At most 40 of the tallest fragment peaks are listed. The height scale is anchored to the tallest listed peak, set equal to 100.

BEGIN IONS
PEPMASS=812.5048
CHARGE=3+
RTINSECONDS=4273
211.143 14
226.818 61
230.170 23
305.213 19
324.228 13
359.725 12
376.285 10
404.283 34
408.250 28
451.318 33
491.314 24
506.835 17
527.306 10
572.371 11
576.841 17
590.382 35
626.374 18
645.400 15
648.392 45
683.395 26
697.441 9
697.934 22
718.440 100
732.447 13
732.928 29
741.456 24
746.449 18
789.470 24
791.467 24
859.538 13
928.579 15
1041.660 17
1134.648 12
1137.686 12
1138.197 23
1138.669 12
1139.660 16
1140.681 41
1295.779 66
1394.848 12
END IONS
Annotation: 451.318 (y1), 506.835 (y3(2+)), 1295.779 (y6), 648.392 (y6(2+)), 1394.848 (y7), 697.934 (y7(2+)), 859.538 (y10(2+)), 404.283 (b1), 491.314 (b2), 590.382 (b3), 718.440 (b4), 928.579 (b6), 1041.660 (b7), 572.371 (b3-H2O), 376.285 (a1), 211.143 (int PL), 324.228 (int PLI), 305.213 (tag ion)
Assignment: [TMTpro]-VSVQPLIVPADK[TMTpro]EK[TMTpro]
P(correct): 99%
PTMs: a TMTpro tag on the N-terminus, a TMTpro tag on K12 and a TMTpro tag on K14
Chemical formula: C93[13C]21H194N20[15N]6O30
Precursor error: -2.3 ppm
Bonds covered: 9 of 13
From protein: Serin protease (Bd2428, Q6MKG5)
Residues: 428-441
Protein's organism: Bdellovibrio bacteriovorus
Measured neutral mass: 2434.493 Da

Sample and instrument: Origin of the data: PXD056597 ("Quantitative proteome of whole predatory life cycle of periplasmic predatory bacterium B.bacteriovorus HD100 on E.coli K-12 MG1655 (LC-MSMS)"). The material is from Bdellovibrio bacteriovorus HD100. The protease used was trypsin. Recorded on Orbitrap Fusion Lumos.